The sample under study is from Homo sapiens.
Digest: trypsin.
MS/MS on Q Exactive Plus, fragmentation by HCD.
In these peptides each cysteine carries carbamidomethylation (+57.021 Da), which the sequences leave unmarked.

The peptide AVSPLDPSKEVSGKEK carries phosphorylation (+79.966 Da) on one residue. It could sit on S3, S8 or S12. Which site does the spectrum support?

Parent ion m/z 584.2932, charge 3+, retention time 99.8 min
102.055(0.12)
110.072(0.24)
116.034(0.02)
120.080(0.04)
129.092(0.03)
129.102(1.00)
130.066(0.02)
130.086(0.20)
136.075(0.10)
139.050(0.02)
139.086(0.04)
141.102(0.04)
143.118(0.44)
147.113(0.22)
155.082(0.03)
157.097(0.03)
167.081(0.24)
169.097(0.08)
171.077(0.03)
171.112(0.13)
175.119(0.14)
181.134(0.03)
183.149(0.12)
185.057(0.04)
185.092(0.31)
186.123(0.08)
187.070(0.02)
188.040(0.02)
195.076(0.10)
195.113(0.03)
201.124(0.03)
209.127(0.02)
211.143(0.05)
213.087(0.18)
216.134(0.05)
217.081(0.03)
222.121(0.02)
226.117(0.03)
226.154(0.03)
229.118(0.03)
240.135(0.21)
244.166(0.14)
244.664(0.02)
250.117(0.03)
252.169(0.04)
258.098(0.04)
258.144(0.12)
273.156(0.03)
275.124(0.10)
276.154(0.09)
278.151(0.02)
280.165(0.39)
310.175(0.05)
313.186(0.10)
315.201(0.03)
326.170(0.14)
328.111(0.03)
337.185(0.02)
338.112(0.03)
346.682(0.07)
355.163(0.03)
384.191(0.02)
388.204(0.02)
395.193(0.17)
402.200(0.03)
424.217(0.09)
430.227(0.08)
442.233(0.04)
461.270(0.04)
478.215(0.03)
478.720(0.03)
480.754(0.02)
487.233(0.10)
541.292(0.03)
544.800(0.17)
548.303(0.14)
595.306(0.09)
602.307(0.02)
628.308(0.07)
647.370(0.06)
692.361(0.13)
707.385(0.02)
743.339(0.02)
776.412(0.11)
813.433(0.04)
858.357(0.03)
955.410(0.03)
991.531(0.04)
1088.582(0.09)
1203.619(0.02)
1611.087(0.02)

The ion evidence from y10^2 at 544.800, y9 at 991.531 and y10 at 1088.582 matches a modified S3 and not a modification on S8. It is S3, and not S12, that fits y10^2 at 544.800, y5 at 548.303 and y7 at 776.412. The modification is on S3: AVS(+79.97)PLDPSKEVSGKEK.

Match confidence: 0.99
Peak labels:
102.055: imm(E)
129.102: y1-H2O
130.066: y2-NH3^2
130.086: y1-NH3
143.118: a2
147.113: y1
171.112: b2
240.135: b3-H3PO4
258.144: y2-H2O
273.156: int SGK
276.154: y2
313.186: int PSK
326.170: int PLD
337.185: b4-H3PO4
338.112: b3
402.200: int SGKE
461.270: y4
544.800: y10^2
548.303: y5
602.307: y11^2
647.370: y6
707.385: y13^2
776.412: y7
991.531: y9
1088.582: y10
1203.619: y11